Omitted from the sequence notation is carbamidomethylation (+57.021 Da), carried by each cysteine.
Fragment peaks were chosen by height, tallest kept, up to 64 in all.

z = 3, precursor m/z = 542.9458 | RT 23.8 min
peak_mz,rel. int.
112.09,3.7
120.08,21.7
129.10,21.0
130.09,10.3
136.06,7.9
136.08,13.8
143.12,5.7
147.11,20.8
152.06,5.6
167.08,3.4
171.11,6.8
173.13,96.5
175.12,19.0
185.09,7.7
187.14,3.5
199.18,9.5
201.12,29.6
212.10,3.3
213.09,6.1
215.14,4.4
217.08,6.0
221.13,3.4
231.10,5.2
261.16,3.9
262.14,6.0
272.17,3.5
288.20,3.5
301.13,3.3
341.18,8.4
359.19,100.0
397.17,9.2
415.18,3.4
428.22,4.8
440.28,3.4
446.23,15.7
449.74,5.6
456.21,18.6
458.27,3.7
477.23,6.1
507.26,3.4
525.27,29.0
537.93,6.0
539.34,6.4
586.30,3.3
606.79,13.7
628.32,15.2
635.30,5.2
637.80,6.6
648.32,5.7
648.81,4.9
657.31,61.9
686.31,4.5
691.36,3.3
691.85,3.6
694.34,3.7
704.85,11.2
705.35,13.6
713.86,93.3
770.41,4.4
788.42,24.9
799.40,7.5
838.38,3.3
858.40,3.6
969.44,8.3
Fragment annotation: 175.12 -> y1 +R, 628.32 -> y5, 969.44 -> y8 +PED, 606.79 -> y10²⁺ +SR, 657.31 -> y11²⁺ +T, 713.86 -> y12²⁺ +L, 770.41 -> y13²⁺ +L, 201.12 -> b2 +SL, 648.81 -> y11-NH3²⁺, 704.85 -> y12-H2O²⁺, 705.35 -> y12-NH3²⁺, 173.13 -> a2, 187.14 -> internal LT-CO, 215.14 -> internal LT, 217.08 -> internal DT, 458.27 -> internal LTSR, 112.09 -> imm. R-NH3
Rank 1: SLLTSRPEDTTHNR
Confidence: 99%
Could also be: n/a
Modifications: none
Calculated monoisotopic mass: 1625.8121 Da
Mass error: +2.1 ppm
Matched intensity: 46%
Cleavages seen: 7 of 13
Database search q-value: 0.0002
Measured neutral mass: 1625.816 Da

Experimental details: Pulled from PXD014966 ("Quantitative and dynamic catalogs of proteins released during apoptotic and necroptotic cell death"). The biological material was derived from Homo sapiens. Sample conditions: treatment: vehicle (DMSO); time: 7 h; method: label-free. Protein digestion was performed with trypsin. Fragmentation | HCD.